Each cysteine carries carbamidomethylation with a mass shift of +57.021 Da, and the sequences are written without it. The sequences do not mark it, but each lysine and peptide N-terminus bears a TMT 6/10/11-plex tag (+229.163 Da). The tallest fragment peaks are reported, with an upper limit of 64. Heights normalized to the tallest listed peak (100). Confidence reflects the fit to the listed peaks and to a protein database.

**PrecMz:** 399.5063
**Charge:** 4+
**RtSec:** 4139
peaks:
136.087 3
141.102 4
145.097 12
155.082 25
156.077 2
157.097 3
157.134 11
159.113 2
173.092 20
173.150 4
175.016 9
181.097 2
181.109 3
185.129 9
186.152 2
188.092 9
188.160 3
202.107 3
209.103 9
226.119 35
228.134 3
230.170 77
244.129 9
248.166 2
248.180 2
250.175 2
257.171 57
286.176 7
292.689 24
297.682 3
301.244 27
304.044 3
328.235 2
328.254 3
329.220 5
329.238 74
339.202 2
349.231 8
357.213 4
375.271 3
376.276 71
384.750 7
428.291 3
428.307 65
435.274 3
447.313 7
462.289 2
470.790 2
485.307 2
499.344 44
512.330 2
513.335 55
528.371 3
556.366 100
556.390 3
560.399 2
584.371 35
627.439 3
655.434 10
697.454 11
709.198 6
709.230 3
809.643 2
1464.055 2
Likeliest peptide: VVAGVATALAHK
Estimated confidence: 0.99
Also possible: none found
Formula: C67[13C]8H129N17[15N]2O18
Calculated mass: 1593.9972 Da
Mass error: -0.7 ppm
Backbone bonds with an ion: 11 of 11
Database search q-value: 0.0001
Measured neutral mass: 1593.996 Da
Fragment matches: {"y1 +K": 376.276, "y2 +H": 513.335, "y2^2+": 257.171, "y3 +A": 584.371, "y3^2+": 292.689, "y4 +L": 697.454, "y4^2+": 349.231, "y5^2+ +A": 384.750, "y6^2+ +T": 435.274, "y7^2+ +A": 470.790, "b1 +V": 329.238, "b2 +V": 428.307, "b3 +A": 499.344, "b4 +G": 556.366, "b5 +V": 655.434, "a1": 301.244, "a4": 528.371, "a5": 627.439, "int AT-CO": 145.097, "int AT-H2O": 155.082, "int GV": 157.097, "int AL-CO": 157.134, "int AT": 173.092, "int AH-CO": 181.109, "int AL": 185.129, "int AH": 209.103, "int ATA-H2O": 226.119, "int VAG": 228.134, "int ATA": 244.129, "int TAL": 286.176, "int ATAL": 357.213, "intact tag": 230.170}

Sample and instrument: Sample origin: Mus musculus. Recorded for this sample: material: liver. Enzymatic digestion was performed using trypsin. Acquisition instrument: Q Exactive HF.